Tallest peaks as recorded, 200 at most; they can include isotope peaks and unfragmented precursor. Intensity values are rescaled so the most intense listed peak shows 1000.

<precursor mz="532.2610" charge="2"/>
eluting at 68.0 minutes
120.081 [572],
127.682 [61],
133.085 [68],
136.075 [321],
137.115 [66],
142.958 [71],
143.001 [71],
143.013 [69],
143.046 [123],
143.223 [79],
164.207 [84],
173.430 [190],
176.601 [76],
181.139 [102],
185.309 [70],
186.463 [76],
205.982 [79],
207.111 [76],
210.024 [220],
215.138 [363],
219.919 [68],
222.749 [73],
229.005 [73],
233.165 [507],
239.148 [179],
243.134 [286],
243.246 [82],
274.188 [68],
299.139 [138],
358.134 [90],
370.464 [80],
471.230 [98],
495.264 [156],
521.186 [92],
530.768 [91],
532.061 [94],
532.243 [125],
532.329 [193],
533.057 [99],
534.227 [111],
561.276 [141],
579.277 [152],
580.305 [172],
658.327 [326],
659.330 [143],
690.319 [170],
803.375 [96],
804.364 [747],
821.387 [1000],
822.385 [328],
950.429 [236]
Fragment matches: 136.075 Y immonium, 181.139 y(1), 215.138 a(2), 243.134 b(2), 495.264 y(4), 658.327 y(5), 659.330 y(5) 13C, 803.375 y(6)-H2O, 804.364 y(6)-NH3, 821.387 y(6), 822.385 y(6) 13C, 950.429 y(7)
Potential peptides:
  LEYYENAR[Label:13C(6)] 99%
Modifications: a heavy SILAC label on R8
Elemental formula: C41[13C]6H68N12O16
Theoretical neutral mass: 1062.5078 Da
Error: -0.3 ppm
Intensity explained: 45%
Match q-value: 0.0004
Protein's organism: Homo sapiens
Residues the ladder does not order: E5-A7

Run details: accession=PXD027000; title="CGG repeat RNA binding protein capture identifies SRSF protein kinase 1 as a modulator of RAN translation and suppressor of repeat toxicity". Taxonomy: Homo sapiens. Recorded for this sample: strain: HEK293T; material: cells; extract: FLAG pull-down of PP7-tagged RNA. Digested with trypsin. Instrument used: Orbitrap Fusion. Fragmentation used: HCD.